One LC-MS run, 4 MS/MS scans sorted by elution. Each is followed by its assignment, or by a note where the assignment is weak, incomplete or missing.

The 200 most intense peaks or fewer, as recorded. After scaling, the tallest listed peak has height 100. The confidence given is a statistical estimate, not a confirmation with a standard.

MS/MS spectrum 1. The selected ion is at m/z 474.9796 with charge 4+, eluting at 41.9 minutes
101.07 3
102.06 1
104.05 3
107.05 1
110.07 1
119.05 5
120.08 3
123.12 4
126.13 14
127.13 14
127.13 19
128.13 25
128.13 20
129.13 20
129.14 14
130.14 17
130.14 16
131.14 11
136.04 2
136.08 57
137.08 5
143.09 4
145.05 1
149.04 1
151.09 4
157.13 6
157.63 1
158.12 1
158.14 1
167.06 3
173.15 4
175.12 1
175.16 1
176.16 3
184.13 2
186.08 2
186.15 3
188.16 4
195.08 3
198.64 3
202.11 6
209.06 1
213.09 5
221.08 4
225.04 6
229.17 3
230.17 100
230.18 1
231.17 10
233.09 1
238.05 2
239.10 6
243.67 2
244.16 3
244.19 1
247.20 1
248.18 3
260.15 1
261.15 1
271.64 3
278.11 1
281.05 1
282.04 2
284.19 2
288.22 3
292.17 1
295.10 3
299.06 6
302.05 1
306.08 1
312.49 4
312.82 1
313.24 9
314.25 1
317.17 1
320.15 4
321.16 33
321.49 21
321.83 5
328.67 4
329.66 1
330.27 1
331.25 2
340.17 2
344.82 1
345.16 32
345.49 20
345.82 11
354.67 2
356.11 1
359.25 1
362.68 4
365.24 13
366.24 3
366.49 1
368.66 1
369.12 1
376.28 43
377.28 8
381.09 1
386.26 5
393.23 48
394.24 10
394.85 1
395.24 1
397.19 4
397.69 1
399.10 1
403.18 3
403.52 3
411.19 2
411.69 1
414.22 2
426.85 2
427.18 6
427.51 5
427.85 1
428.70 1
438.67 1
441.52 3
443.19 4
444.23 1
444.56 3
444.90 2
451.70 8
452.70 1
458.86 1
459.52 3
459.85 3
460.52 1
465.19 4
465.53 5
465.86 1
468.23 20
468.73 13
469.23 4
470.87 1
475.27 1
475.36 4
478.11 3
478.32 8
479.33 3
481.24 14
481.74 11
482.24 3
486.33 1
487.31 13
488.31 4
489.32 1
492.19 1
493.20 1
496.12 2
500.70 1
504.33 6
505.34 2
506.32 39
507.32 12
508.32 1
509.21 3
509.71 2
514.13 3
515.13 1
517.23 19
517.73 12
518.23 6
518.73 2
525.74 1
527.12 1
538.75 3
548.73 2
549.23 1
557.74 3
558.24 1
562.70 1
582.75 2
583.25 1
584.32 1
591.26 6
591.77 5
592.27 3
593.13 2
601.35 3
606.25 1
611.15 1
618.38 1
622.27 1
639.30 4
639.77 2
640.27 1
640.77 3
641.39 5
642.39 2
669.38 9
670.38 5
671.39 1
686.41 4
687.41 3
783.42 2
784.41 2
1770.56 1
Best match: [TMT6plex]-YLYNPDMDNQK[TMT6plex] plus a potassium ion in place of a proton (+37.956 Da), site not determined (0.90)
Source protein: Ecto-ADP-ribosyltransferase 3 (Art3, Q8R2G4)
Identified fragments: 101.07 -> imm Q | 104.05 -> imm M | 126.13 -> reporter | 127.13 -> reporter | 127.13 -> reporter | 128.13 -> reporter | 128.13 -> reporter | 129.13 -> reporter | 129.14 -> reporter | 130.14 -> reporter | 130.14 -> reporter | 131.14 -> reporter | 136.08 -> imm Y | 137.08 -> imm Y isotope | 230.17 -> whole tag | 231.17 -> whole tag isotope | 244.16 -> y2-NH3++ | 359.25 -> y1-NH3 | 365.24 -> a1 | 366.24 -> a1 isotope | 376.28 -> y1 | 377.28 -> y1 isotope | 393.23 -> b1 | 394.24 -> b1 isotope | 395.24 -> b1 2nd isotope | 443.19 -> y5-NH3++ | 451.70 -> y5++ | 478.32 -> a2 | 479.33 -> a2 isotope | 486.33 -> y2-H2O | 487.31 -> y2-NH3 | 488.31 -> y2-NH3 isotope | 489.32 -> y2-NH3 2nd isotope | 500.70 -> y6-NH3++ | 504.33 -> y2 | 505.34 -> y2 isotope | 506.32 -> b2 | 507.32 -> b2 isotope | 508.32 -> b2 2nd isotope | 509.21 -> y6++ | 509.71 -> y6++ isotope | 548.73 -> y7-H2O++ | 549.23 -> y7-H2O++ isotope | 557.74 -> y7++ | 558.24 -> y7++ isotope | 601.35 -> y3-NH3 | 606.25 -> y8-NH3++ | 618.38 -> y3 | 641.39 -> a3 | 642.39 -> a3 isotope | 669.38 -> b3 | 670.38 -> b3 isotope | 671.39 -> b3 2nd isotope | 783.42 -> b4

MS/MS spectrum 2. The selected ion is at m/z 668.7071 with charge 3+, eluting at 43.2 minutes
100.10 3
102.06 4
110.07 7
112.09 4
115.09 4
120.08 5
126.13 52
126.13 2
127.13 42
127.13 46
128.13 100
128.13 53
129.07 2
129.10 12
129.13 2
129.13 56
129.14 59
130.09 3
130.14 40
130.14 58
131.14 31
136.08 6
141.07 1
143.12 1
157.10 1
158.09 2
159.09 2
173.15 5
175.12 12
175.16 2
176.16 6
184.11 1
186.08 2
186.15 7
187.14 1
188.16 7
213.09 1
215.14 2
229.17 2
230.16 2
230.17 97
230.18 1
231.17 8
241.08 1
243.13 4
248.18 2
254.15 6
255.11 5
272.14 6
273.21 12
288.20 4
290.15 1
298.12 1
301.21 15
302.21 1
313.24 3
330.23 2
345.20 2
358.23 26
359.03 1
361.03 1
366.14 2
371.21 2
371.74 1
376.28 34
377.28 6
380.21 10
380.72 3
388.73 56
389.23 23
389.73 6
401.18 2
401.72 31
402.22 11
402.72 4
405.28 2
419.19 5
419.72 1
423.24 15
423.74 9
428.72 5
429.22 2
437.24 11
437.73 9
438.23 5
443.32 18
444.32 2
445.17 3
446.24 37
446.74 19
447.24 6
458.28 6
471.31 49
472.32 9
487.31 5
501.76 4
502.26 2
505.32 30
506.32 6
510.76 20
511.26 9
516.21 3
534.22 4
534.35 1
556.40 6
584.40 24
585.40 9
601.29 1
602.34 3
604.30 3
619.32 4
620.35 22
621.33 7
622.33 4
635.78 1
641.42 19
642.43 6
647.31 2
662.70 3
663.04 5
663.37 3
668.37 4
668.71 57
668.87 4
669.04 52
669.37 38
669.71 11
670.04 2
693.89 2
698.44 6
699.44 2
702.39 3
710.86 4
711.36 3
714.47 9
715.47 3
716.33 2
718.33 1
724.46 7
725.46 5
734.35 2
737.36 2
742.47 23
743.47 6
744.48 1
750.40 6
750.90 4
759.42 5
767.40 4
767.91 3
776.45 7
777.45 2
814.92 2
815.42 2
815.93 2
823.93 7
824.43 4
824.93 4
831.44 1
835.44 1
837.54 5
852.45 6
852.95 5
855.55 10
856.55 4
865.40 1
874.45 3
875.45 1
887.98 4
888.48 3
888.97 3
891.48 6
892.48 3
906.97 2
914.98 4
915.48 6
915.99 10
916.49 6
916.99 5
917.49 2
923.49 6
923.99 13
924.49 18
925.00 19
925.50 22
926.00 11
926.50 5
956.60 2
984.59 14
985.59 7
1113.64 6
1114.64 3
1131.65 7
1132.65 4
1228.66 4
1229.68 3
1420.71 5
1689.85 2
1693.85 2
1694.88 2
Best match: [TMT6plex]-DNVK[TMT6plex]S[Dehydrated]EDRDEK[TMT6plex] (0.35) / [TMT6plex]-DNVK[TMT6plex]SED[Dehydrated]RDEK[TMT6plex] (0.30) / [TMT6plex]-DNVK[TMT6plex]SE[Dehydrated]DRDEK[TMT6plex] (0.20)
Same sequence; the site is what is uncertain.
Source protein: Cell division cycle and apoptosis regulator protein 1 (Ccar1, Q8CH18)
Identified fragments (top candidate): 102.06 -> imm E | 112.09 -> imm R-NH3 | 126.13 -> reporter | 126.13 -> reporter | 127.13 -> reporter | 127.13 -> reporter | 128.13 -> reporter | 128.13 -> reporter | 129.13 -> reporter | 129.13 -> reporter | 129.14 -> reporter | 130.14 -> reporter | 130.14 -> reporter | 131.14 -> reporter | 230.17 -> whole tag | 231.17 -> whole tag isotope | 345.20 -> b1 | 376.28 -> y1 | 377.28 -> y1 isotope | 380.21 -> y4-NH3++ | 380.72 -> y4-NH3++ isotope | 388.73 -> y4++ | 389.23 -> y4++ isotope | 389.73 -> y4++ 2nd isotope | 401.18 -> int(EDR) | 437.24 -> y5-H2O++ | 437.73 -> y5-NH3++ | 438.23 -> y5-NH3++ isotope | 446.24 -> y5++ | 446.74 -> y5++ isotope | 447.24 -> y5++ 2nd isotope | 487.31 -> y2-H2O | 501.76 -> y6-H2O++ | 502.26 -> y6-H2O++ isotope | 505.32 -> y2 | 506.32 -> y2 isotope | 510.76 -> y6++ | 511.26 -> y6++ isotope | 516.21 -> int(EDRD) | 602.34 -> y3-H2O | 620.35 -> y3 | 662.70 -> p-H2O+++ | 663.04 -> p-NH3+++ | 663.37 -> p-NH3+++ isotope | 668.71 -> p+++ | 669.04 -> p+++ isotope | 669.37 -> p+++ 2nd isotope | 669.71 -> p+++ 3rd isotope | 750.40 -> b9++ | 750.90 -> b9++ isotope | 759.42 -> y4-NH3 | 776.45 -> y4 | 777.45 -> y4 isotope | 814.92 -> b10++ | 815.42 -> b10++ isotope | 815.93 -> b10++ 2nd isotope | 874.45 -> y5-NH3 | 875.45 -> y5-NH3 isotope | 891.48 -> y5 | 892.48 -> y5 isotope | 956.60 -> a5 | 984.59 -> b5 | 985.59 -> b5 isotope | 1113.64 -> b6 | 1114.64 -> b6 isotope | 1228.66 -> b7

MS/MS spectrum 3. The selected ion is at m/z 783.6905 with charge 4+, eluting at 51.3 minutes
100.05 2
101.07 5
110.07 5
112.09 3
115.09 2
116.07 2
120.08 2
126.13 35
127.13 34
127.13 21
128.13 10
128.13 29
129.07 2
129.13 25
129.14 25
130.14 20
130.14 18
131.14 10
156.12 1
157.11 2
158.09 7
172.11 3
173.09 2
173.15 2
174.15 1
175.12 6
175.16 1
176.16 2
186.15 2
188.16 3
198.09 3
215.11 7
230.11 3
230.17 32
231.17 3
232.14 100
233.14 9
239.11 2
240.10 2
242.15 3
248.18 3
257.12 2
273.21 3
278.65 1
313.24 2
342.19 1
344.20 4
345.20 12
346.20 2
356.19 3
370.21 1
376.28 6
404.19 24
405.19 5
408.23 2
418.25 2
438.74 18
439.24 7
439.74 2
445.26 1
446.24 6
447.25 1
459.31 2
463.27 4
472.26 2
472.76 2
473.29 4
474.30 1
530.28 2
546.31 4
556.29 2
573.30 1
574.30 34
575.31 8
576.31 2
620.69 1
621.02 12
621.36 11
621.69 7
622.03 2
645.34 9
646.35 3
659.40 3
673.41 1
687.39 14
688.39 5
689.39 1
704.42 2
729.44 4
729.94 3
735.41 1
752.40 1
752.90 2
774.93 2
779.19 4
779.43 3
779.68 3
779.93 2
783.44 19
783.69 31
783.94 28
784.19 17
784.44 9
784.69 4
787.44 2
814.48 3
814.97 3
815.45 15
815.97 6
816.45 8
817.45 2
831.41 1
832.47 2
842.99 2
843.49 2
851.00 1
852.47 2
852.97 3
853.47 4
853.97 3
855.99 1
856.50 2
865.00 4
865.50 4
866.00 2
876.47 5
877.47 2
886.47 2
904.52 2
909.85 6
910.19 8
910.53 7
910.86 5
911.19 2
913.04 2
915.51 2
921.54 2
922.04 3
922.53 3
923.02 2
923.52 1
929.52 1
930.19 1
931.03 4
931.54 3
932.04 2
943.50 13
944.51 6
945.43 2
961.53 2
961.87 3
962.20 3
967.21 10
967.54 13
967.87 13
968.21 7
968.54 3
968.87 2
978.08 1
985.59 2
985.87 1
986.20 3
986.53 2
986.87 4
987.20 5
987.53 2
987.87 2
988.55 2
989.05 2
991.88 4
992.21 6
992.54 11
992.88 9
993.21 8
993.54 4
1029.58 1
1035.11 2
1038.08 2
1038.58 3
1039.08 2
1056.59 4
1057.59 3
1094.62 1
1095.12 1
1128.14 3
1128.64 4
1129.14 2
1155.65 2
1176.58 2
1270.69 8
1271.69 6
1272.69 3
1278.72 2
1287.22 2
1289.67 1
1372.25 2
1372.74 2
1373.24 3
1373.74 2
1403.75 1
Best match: [TMT6plex]-DTQLQQIVDK[TMT6plex]TIINADK[TMT6plex]DGDGR picked at isotope +1 (0.99)
PTMs: a TMT 6/10/11-plex tag on the N-terminus, a TMT 6/10/11-plex tag on K10 and a TMT 6/10/11-plex tag on K17
Source protein: Calcineurin subunit B type 1 (Ppp3r1, Q63810)
Identified fragments: 101.07 -> imm Q | 112.09 -> imm R-NH3 | 126.13 -> reporter | 127.13 -> reporter | 127.13 -> reporter | 128.13 -> reporter | 128.13 -> reporter | 129.13 -> reporter | 129.14 -> reporter | 130.14 -> reporter | 130.14 -> reporter | 131.14 -> reporter | 157.11 -> y1-H2O | 158.09 -> y1-NH3 | 175.12 -> y1 | 215.11 -> y2-NH3 | 230.11 -> int(TQ) | 230.17 -> whole tag | 231.17 -> whole tag isotope | 232.14 -> y2 | 233.14 -> y2 isotope | 242.15 -> int(QL) | 257.12 -> int(QQ) | 345.20 -> b1 | 346.20 -> b1 isotope | 370.21 -> int(QLQ) | 404.19 -> y4 | 405.19 -> y4 isotope | 418.25 -> a2 | 438.74 -> y6++ | 439.24 -> y6++ isotope | 439.74 -> y6++ 2nd isotope | 446.24 -> b2 | 447.25 -> b2 isotope | 459.31 -> int(K[TMT6plex]T) | 473.29 -> int(DK[TMT6plex]) | 474.30 -> int(DK[TMT6plex]) isotope | 546.31 -> a3 | 556.29 -> b3-H2O | 574.30 -> b3 | 575.31 -> b3 isotope | 576.31 -> b3 2nd isotope | 621.02 -> y13+++ | 621.36 -> y13+++ isotope | 621.69 -> y13+++ 2nd isotope | 622.03 -> y13+++ 3rd isotope | 645.34 -> y10++ | 659.40 -> a4 | 673.41 -> int(VDK[TMT6plex]T) | 687.39 -> b4 | 688.39 -> b4 isotope | 689.39 -> b4 2nd isotope | 752.40 -> y12++ | 752.90 -> y12++ isotope | 779.19 -> p-NH3++++ | 779.43 -> p-NH3++++ isotope | 779.68 -> p-NH3++++ 2nd isotope | 779.93 -> p-NH3++++ 3rd isotope | 783.44 -> p++++ | 783.69 -> p++++ isotope | 783.94 -> p++++ 2nd isotope | 784.19 -> p++++ 3rd isotope | 814.48 -> b10++ | 814.97 -> b10++ isotope | 815.45 -> b5 | 816.45 -> b5 isotope | 817.45 -> b5 2nd isotope | 855.99 -> b11-H2O++ | 856.50 -> b11-H2O++ isotope | 865.00 -> b11++ | 865.50 -> b11++ isotope | 866.00 -> b11++ 2nd isotope | 876.47 -> y6 | 877.47 -> y6 isotope | 909.85 -> b18+++ | 910.19 -> b18+++ isotope | 910.53 -> b18+++ 2nd isotope | 910.86 -> b18+++ 3rd isotope | 913.04 -> b12-NH3++ | 915.51 -> a6 | 921.54 -> b12++ | 922.04 -> b12++ isotope | 929.52 -> y21+++ | 931.03 -> y13++ | 931.54 -> y13++ isotope | 932.04 -> y13++ 2nd isotope | 943.50 -> b6 | 944.51 -> b6 isotope | 967.21 -> b20+++ | 967.54 -> b20+++ isotope | 967.87 -> b20+++ 2nd isotope | 968.21 -> b20+++ 3rd isotope | 978.08 -> b13++ | 988.55 -> y14++ | 989.05 -> y14++ isotope | 1035.11 -> b14++ | 1038.08 -> y15++ | 1038.58 -> b7-H2O | 1056.59 -> b7 | 1057.59 -> b7 isotope | 1094.62 -> y16++ | 1095.12 -> y16++ isotope | 1128.14 -> b16++ | 1128.64 -> b16++ isotope | 1129.14 -> b16++ 2nd isotope | 1155.65 -> b8 | 1176.58 -> y9 | 1270.69 -> b9 | 1271.69 -> b9 isotope | 1272.69 -> b9 2nd isotope | 1289.67 -> y10

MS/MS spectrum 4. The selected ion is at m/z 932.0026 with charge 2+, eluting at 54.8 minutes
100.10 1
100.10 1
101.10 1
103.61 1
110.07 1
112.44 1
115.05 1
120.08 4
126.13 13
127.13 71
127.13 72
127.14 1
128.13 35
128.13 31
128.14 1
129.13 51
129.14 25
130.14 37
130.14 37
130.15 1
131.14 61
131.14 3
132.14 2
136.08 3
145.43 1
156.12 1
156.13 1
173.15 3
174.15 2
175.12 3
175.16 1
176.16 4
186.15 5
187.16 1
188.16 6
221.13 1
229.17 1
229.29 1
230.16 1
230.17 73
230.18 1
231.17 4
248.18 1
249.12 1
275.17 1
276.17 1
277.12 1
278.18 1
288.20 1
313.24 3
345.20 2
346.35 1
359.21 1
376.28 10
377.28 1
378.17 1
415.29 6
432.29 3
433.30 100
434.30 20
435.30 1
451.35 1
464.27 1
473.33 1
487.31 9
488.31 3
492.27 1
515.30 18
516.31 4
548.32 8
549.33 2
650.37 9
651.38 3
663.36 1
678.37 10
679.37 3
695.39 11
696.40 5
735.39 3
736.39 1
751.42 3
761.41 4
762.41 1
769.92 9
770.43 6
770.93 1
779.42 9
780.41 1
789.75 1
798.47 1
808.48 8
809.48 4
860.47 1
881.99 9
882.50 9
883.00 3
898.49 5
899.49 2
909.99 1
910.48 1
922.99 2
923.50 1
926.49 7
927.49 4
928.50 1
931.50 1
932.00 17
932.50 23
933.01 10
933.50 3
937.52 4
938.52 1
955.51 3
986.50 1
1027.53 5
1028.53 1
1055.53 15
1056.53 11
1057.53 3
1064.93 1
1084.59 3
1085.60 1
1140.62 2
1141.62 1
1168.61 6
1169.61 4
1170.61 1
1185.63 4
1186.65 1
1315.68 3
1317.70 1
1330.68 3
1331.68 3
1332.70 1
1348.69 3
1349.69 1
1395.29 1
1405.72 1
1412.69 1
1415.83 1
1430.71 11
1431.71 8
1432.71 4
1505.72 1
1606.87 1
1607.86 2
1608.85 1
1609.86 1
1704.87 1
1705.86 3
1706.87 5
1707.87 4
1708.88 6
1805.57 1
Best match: [TMT6plex]-GK[Succinyl]YTFEIFDGK[TMT6plex] (0.90)
PTMs: a TMT 6/10/11-plex tag on the N-terminus, succinylation on K2 and a TMT 6/10/11-plex tag on K11
Precursor error: +2.1 ppm
Source protein: Myomesin 2 (Myom2, Q14BI5)
Identified fragments: 120.08 -> imm F | 126.13 -> reporter | 127.13 -> reporter | 127.13 -> reporter | 127.14 -> reporter | 128.13 -> reporter | 128.13 -> reporter | 128.14 -> reporter | 129.13 -> reporter | 129.14 -> reporter | 130.14 -> reporter | 130.14 -> reporter | 130.15 -> reporter | 131.14 -> reporter | 131.14 -> reporter | 132.14 -> reporter isotope | 136.08 -> imm Y | 221.13 -> int(TF-CO) | 230.17 -> whole tag | 231.17 -> whole tag isotope | 249.12 -> int(TF) | 277.12 -> int(FE) | 376.28 -> y1 | 377.28 -> y1 isotope | 378.17 -> int(TFE) | 415.29 -> y2-H2O | 433.30 -> y2 | 434.30 -> y2 isotope | 435.30 -> y2 2nd isotope | 487.31 -> a2 | 488.31 -> a2 isotope | 515.30 -> b2 | 516.31 -> b2 isotope | 548.32 -> y3 | 549.33 -> y3 isotope | 650.37 -> a3 | 651.38 -> a3 isotope | 678.37 -> b3 | 679.37 -> b3 isotope | 695.39 -> y4 | 696.40 -> y4 isotope | 751.42 -> a4 | 761.41 -> b4-H2O | 762.41 -> b4-H2O isotope | 779.42 -> b4 | 780.41 -> b4 isotope | 808.48 -> y5 | 809.48 -> y5 isotope | 898.49 -> a5 | 899.49 -> a5 isotope | 922.99 -> p-H2O++ | 926.49 -> b5 | 927.49 -> b5 isotope | 928.50 -> b5 2nd isotope | 932.00 -> p++ | 932.50 -> p++ isotope | 933.01 -> p++ 2nd isotope | 933.50 -> p++ 3rd isotope | 937.52 -> y6 | 938.52 -> y6 isotope | 1027.53 -> a6 | 1028.53 -> a6 isotope | 1055.53 -> b6 | 1056.53 -> b6 isotope | 1057.53 -> b6 2nd isotope | 1084.59 -> y7 | 1085.60 -> y7 isotope | 1140.62 -> a7 | 1141.62 -> a7 isotope | 1168.61 -> b7 | 1169.61 -> b7 isotope | 1170.61 -> b7 2nd isotope | 1185.63 -> y8 | 1315.68 -> b8 | 1330.68 -> y9-H2O | 1331.68 -> y9-H2O isotope | 1332.70 -> y9-H2O 2nd isotope | 1348.69 -> y9 | 1349.69 -> y9 isotope | 1412.69 -> b9-H2O | 1430.71 -> b9 | 1431.71 -> b9 isotope | 1432.71 -> b9 2nd isotope

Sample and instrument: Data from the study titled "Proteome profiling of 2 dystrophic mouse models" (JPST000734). Biological source: Mus musculus. Sample details: strain: C57BL/6 background; material: tibialis anterior muscle; health: mixed: healthy and Duchenne muscular dystrophy models; multiplexed genotypes: wild type, mdx, mdx52 (3 mice each); fraction: IEF fraction 29. Enzymatic digestion was performed using trypsin. Fragmentation by HCD; spectra measured on Q Exactive.